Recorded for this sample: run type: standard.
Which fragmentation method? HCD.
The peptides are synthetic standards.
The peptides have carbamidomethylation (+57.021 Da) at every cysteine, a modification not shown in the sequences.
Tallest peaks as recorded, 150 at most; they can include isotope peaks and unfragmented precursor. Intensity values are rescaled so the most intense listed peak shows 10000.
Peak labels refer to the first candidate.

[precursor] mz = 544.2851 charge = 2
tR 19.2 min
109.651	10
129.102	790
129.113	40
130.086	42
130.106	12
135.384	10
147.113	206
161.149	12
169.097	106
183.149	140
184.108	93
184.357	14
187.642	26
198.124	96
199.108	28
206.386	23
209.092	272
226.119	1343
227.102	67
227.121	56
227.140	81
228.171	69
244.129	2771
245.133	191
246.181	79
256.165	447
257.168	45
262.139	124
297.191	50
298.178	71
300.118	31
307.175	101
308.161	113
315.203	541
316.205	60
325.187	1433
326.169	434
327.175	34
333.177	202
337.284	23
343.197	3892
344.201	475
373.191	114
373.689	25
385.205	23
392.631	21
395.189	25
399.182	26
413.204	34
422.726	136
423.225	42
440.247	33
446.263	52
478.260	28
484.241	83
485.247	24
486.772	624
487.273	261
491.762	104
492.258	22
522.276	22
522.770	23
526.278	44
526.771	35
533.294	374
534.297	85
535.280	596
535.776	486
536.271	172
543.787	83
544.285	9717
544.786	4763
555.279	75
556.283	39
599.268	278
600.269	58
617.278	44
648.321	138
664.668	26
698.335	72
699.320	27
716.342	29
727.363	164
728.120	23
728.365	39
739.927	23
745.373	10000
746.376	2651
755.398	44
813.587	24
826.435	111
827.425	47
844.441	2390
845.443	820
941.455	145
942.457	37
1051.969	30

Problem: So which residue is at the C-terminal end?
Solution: K = lysine.

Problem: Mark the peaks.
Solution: 129.102 [y1-H2O+], 130.086 [y1-NH3+], 130.106 [y1-H2O+ isotope], 147.113 [y1+], 226.119 [b2-H2O+], 227.102 [b2-NH3+], 227.121 [b2-H2O+ isotope], 228.171 [internal KV], 244.129 [b2+], 245.133 [b2+ isotope], 262.139 [y2+], 300.118 [internal PDS], 315.203 [a3+], 316.205 [a3+ isotope], 325.187 [b3-H2O+], 326.169 [b3-NH3+], 327.175 [b3-NH3+ isotope], 333.177 [y3+], 343.197 [b3+], 344.201 [b3+ isotope], 373.191 [y7++], 373.689 [y7++ isotope], 413.204 [internal PDSI], 422.726 [y8++], 423.225 [y8++ isotope], 440.247 [b4+], 446.263 [y4+], 478.260 [y9-NH3++], 484.241 [internal PDSIA], 485.247 [internal PDSIA isotope], 486.772 [y9++], 487.273 [y9++ isotope], 533.294 [y5+], 534.297 [y5+ isotope], 535.280 [precursor-H2O++], 544.285 [precursor++], 544.786 [precursor++ isotope], 555.279 [b5+], 556.283 [b5+ isotope], 599.268 [internal PDSIAD], 600.269 [internal PDSIAD isotope], 648.321 [y6+], 727.363 [y7-H2O+], 728.365 [y7-H2O+ isotope], 745.373 [y7+], 746.376 [y7+ isotope], 755.398 [b7+], 826.435 [b8+], 844.441 [y8+], 845.443 [y8+ isotope], 941.455 [b9+], 942.457 [b9+ isotope]

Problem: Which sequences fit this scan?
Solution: DKVPDSIADK (confident)

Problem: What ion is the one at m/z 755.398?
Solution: The peak at m/z 755.398 is b7+: the first 7 residues (DKVPDSI), charge 1+.

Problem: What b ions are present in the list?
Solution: b2, b3, b4, b5, b7, b8 and b9.

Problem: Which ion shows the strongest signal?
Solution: Identity of m/z 745.373: y7+ - the last 7 residues (PDSIADK), charge 1+.

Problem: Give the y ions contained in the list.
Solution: y1, y2, y3, y4, y5, y6, y7, y8 and y9.